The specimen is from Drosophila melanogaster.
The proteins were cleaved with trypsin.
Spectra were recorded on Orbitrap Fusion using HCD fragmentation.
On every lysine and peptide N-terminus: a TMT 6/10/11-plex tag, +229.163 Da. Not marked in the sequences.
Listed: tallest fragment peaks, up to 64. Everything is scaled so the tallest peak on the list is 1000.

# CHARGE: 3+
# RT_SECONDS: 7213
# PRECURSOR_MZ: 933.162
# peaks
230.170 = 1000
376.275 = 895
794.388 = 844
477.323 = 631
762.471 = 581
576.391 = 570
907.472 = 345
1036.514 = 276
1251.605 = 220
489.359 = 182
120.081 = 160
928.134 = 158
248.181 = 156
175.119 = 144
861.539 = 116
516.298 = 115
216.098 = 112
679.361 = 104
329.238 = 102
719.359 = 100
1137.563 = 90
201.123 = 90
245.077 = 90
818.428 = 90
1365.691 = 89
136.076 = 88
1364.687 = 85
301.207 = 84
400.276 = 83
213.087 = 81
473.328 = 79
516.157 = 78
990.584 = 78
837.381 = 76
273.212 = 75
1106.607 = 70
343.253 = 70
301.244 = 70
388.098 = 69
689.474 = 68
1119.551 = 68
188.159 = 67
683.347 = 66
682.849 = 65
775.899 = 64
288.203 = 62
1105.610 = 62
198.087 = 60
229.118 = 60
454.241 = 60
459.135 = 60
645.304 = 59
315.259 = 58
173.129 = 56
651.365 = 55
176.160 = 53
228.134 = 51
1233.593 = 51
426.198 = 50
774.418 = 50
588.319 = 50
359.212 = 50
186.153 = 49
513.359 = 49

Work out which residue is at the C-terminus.
Lysine (K)

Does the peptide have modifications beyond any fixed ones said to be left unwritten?
No reportable modification.

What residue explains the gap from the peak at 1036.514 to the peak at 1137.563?
The residue mass of threonine (T) is 101.048, which matches the gap of 101.049.

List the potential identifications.
- ATNYDIETNIQSLDEVWVTK (high)

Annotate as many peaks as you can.
230.17 [intact tag], 376.28 [y1], 794.39 [b5], 477.32 [y2], 762.47 [y4], 576.39 [y3], 907.47 [b6], 1036.51 [b7], 1251.61 [b9], 861.54 [y5], 516.30 [b3], 216.10 [int TN], 679.36 [b4], 1137.56 [b8], 201.12 [int SL], 245.08 [int DE], 1365.69 [b10 M+1], 136.08 [Y immonium], 1364.69 [b10], 301.21 [b1], 990.58 [y6], 273.21 [a1], 1106.61 [y7 M+1], 1119.55 [b8-H2O], 1105.61 [y7], 198.09 [int TN-H2O], 229.12 [int DI], 173.13 [int SL-CO], 651.37 [a4], 228.13 [int NI], 1233.59 [b9-H2O]

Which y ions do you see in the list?
y1, y2, y3, y4, y5, y6 and y7.

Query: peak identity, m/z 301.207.
At m/z 301.207 the ion is b1, which denotes the first residue (A), charge 1+.

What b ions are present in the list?
b1, b3, b4, b5, b6, b7, b8, b9 and b10.

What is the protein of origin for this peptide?
RNA helicase (Rhau, Q8SWT2), residues 512 to 531.